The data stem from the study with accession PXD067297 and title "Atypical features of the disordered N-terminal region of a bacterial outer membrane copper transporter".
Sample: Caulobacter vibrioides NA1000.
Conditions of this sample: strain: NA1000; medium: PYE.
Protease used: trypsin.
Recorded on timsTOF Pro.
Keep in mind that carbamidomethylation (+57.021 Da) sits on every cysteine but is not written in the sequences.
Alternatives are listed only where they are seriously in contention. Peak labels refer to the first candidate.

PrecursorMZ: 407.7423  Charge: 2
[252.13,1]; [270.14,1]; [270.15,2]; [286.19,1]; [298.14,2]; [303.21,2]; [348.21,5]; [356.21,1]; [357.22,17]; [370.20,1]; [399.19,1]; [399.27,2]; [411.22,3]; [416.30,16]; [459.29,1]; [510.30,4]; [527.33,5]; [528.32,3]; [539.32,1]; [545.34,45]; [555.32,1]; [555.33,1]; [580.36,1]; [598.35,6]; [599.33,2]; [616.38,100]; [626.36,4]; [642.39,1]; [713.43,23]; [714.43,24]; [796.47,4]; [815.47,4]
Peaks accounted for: 616.38 y5; 545.34 y4; 713.43 y6; 357.22 y6^2+; 416.30 y3; 527.33 y4-H2O; 348.21 y6-H2O^2+; 528.32 y4-NH3; 411.22 int. PAEL; 298.14 int. PAE; 303.21 y2; 270.15 b3; 399.27 y3-NH3; 399.19 b4; 286.19 y2-NH3
Top candidate: TPAELKR
Conf.: secure, 99%
Modifications: none
Calculated monoisotopic mass: 813.4709 Da
Error: -1.0 ppm
Intensity explained: 79%
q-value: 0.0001
Residues whose order the peaks leave open: K6-R7